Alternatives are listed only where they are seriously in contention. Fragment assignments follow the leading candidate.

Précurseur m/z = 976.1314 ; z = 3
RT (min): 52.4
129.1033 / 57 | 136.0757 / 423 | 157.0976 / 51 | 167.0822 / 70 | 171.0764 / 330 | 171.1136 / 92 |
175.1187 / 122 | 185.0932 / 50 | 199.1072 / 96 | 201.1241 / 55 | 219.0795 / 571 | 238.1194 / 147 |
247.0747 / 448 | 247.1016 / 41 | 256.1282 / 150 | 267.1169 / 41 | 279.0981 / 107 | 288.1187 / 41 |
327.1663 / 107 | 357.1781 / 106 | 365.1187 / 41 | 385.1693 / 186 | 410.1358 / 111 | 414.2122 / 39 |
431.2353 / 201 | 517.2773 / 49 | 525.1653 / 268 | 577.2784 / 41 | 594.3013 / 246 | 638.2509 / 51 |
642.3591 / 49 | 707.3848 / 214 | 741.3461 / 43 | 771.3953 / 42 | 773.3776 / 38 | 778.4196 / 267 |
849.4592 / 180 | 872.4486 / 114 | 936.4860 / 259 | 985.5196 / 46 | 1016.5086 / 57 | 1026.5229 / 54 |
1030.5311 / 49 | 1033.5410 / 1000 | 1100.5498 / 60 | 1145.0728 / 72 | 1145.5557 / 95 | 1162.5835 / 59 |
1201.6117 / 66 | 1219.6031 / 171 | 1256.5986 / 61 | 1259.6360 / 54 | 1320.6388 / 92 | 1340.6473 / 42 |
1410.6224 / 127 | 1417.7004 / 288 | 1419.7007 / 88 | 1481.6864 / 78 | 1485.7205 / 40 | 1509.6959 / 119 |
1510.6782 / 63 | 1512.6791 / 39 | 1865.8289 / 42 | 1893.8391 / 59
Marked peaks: 1033.5410 (y10), 219.0795 (a2), 247.0747 (b2), 136.0757 (Imm-Y), 1417.7004 (y14), 525.1653 (b4), 778.4196 (y7), 936.4860 (y9), 594.3013 (y5), 707.3848 (y6), 431.2353 (y4), 385.1693 (int(PTGE)), 849.4592 (y8), 1219.6031 (y12), 256.1282 (int(PTG)), 238.1194 (int(PTG-18)), 1410.6224 (b11), 175.1187 (y1), 1509.6959 (b12), 410.1358 (b3), 279.0981 (int(YD)), 327.1663 (int(PSAA)), 199.1072 (int(PT)), 1145.5557 (y11-17), 1320.6388 (y13), 171.1136 (int(PT-28)), 1481.6864 (a12), 1145.0728 (y21^2), 167.0822 (int(PS-18)), 1201.6117 (y22^2), 1893.8391 (b16), 1162.5835 (y11), 1016.5086 (y10-17), 157.0976 (int(PS-28)), 638.2509 (b5), 185.0932 (int(PS)), 517.2773 (y10^2), 1340.6473 (y24^2), 288.1187 (int(TGE)), 577.2784 (y5-17), 414.2122 (y4-17)
Assignment: DMYDITEKREEVPTGEPSAALYGAQR
ID confidence: secure, 99%
Modifications: none; Calculated monoisotopic mass: 2925.3815 Da; Precursor mass error: -3.1 ppm; Explained intensity: 82%; Cleavages seen: 17 of 25

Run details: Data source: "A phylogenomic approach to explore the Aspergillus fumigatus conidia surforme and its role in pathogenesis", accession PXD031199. Digestion enzyme: trypsin. Measurements were performed with Q Exactive HF as the instrument.